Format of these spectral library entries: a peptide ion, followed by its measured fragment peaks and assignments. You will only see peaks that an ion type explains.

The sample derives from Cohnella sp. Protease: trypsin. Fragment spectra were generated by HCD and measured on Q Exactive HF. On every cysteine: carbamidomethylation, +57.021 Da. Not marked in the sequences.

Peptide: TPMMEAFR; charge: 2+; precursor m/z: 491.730
[104.053 3] [imm M] | [112.087 3] [imm R-NH3] | [120.081 100] [imm F] | [171.113 8] [a2] | [175.120 12] [y1]
[199.109 3] [b2] | [393.225 2] [y3] | [441.204 8] [y7^2] | [522.269 4] [y4] | [653.311 12] [y5]
[784.349 11] [y6] | [881.401 2] [y7]
Confidence: secure

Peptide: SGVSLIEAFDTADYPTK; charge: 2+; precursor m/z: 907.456
[120.082 22] [imm F] | [129.103 20] [y1-H2O] | [130.087 15] [y1-NH3] | [136.077 18] [imm Y] | [147.113 23] [y1]
[199.181 17] [int LI-CO] | [201.124 23] [int SL] | [227.176 13] [int LI] | [244.130 27] [b3] | [313.151 31] [b4-H2O]
[331.163 22] [b4] | [345.214 72] [y3] | [416.254 24] [a5] | [426.236 56] [b5-H2O] | [444.248 47] [b5]
[508.277 55] [y4] | [529.334 13] [a6] | [557.331 20] [b6] | [623.310 12] [y5] | [795.393 22] [y7]
[898.440 12] [prec-H2O^2] | [898.950 15] [prec-H2O^2+i] | [910.424 31] [y8] | [1057.478 58] [y9] | [1128.523 64] [y10]
[1239.548 16] [y11-H2O] | [1257.567 100] [y11] | [1370.646 54] [y12] | [1483.747 11] [y13] | [1570.755 12] [y14]
Confidence: probable

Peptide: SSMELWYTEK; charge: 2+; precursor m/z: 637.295
[102.056 26] [imm E] | [104.054 100] [imm M] | [129.103 41] [y1-H2O] | [130.087 14] [y1-NH3] | [136.076 56] [imm Y]
[147.077 34] [a2] | [147.113 30] [y1] | [159.093 15] [imm W] | [175.072 31] [b2] | [191.085 9] [int SM-CO]
[215.141 8] [int EL-CO] | [219.081 9] [int SM] | [233.097 16] [int ME-CO] | [243.135 9] [int EL] | [258.147 9] [y2-H2O]
[261.091 37] [int ME] | [276.158 10] [y2] | [288.102 26] [b3-H2O] | [306.115 9] [b3] | [374.177 12] [int MEL]
[377.204 40] [y3] | [435.152 16] [b4] | [522.260 8] [y4-H2O] | [540.267 41] [y4] | [726.344 61] [y5]
[839.430 56] [y6] | [950.478 15] [y7-H2O] | [968.473 47] [y7] | [1099.508 21] [y8]
Confidence: secure